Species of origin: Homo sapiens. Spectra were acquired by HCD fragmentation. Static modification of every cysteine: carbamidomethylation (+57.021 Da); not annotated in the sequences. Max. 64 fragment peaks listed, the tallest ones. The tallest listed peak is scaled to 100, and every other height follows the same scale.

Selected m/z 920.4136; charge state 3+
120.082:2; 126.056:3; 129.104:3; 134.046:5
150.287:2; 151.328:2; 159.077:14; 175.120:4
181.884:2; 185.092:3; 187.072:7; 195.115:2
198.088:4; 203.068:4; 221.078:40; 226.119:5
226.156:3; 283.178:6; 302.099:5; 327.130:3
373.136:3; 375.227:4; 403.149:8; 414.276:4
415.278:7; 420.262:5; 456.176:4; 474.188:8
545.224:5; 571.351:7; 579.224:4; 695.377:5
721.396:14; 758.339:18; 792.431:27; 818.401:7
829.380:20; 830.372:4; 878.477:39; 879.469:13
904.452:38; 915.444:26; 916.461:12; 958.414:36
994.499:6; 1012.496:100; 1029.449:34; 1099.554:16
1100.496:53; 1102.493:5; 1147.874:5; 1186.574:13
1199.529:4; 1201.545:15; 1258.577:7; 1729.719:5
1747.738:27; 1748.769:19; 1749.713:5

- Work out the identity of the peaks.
  134.046 y1, 221.078 y2, 818.401 y8, 915.444 y9, 1012.496 y10, 1099.554 y11, 1186.574 y12, 830.372 y17++, 758.339 b6, 829.380 b7, 958.414 b8, 1029.449 b9, 1100.496 b10, 1201.545 b11, 1258.577 b12, 1747.738 b17, 203.068 y2-H2O, 474.188 y5-H2O, 994.499 y10-H2O, 1729.719 b17-H2O, 159.077 int(TG), 185.092 int(SP), 187.072 int(GE), 195.115 int(PP), 226.156 int(PK), 302.099 int(GED), 373.136 int(GEDA), 403.149 int(TGED), 420.262 int(PPPK)

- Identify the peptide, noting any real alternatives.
  (+42.01)-SDEREVAEAATGEDASSPPPKTEAASD
Estimated probability: 0.99
Could also be: nothing close